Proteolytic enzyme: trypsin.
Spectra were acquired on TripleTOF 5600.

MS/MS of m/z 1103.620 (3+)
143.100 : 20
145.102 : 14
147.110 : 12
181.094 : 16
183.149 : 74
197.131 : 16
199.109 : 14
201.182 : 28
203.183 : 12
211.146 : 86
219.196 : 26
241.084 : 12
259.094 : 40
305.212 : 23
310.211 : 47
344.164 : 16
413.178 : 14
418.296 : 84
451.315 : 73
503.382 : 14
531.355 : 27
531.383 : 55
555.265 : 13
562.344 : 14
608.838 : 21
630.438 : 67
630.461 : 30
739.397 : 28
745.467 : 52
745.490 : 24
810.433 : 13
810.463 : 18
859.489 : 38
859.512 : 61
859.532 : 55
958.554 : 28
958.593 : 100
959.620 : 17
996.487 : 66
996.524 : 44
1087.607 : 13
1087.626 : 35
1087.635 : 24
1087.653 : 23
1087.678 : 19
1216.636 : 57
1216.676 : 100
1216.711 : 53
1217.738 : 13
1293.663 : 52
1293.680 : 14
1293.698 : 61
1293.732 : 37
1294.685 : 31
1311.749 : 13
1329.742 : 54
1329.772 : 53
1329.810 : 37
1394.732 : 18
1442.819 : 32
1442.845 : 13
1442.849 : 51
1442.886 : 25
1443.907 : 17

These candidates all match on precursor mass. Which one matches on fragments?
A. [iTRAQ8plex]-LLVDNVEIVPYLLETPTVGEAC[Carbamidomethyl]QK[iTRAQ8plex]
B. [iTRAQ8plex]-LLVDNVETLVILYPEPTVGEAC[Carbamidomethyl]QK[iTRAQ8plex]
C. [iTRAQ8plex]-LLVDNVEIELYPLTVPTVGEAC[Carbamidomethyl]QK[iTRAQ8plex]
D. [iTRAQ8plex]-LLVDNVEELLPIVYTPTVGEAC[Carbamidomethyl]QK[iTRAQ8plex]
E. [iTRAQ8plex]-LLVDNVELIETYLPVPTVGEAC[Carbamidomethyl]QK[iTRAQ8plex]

[iTRAQ8plex]-LLVDNVEELLPIVYTPTVGEAC[Carbamidomethyl]QK[iTRAQ8plex], listed as D.

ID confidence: high, 99%
What each peak is: [(305.21, "tag ion"), (310.21, "int(PIV)"), (418.30, "b1"), (451.32, "y1"), (503.38, "a2"), (531.38, "b2"), (562.34, "y2-17"), (630.44, "b3"), (739.40, "y3"), (745.47, "b4"), (810.43, "y4"), (859.51, "b5"), (958.59, "b6"), (996.52, "y6"), (1087.63, "b7"), (1216.68, "b8"), (1293.68, "y9"), (1311.75, "b9-18"), (1329.74, "b9"), (1394.73, "y10"), (1442.85, "b10")]